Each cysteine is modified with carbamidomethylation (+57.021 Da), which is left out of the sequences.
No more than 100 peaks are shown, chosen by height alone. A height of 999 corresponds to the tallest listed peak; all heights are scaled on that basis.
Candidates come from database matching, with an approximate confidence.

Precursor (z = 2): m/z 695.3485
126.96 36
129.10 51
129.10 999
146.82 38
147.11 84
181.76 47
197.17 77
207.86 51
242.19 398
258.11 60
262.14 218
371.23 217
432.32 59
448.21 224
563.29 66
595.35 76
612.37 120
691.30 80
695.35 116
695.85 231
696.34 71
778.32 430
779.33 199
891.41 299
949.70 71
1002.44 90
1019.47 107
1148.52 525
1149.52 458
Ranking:
* LKEQISNEGEDK	99%
Modified residues: none; Formula: C57H96N16O24; Calculated mass: 1388.6783 Da; Matched intensity: 81%; Backbone bonds with an ion: 8 of 11; Protein: Transmembrane channel-like protein 6 (TMC6, Q7Z403); Residues: 753-764; Organism: Homo sapiens; Observed mass: 1388.682 Da
Assignments:
- y1-H2O+, 129.10
- y1+, 147.11
- b2+, 242.19
- y2+, 262.14
- b3+, 371.23
- y4+, 448.21
- b5-NH3+, 595.35
- b5+, 612.37
- y6+, 691.30
- prec++, 695.35
- y7+, 778.32
- y8+, 891.41
- y9-NH3+, 1002.44
- y9+, 1019.47
- y10+, 1148.52
- y10+ isotope, 1149.52

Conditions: Taxonomy: Homo sapiens. Fragmentation by HCD.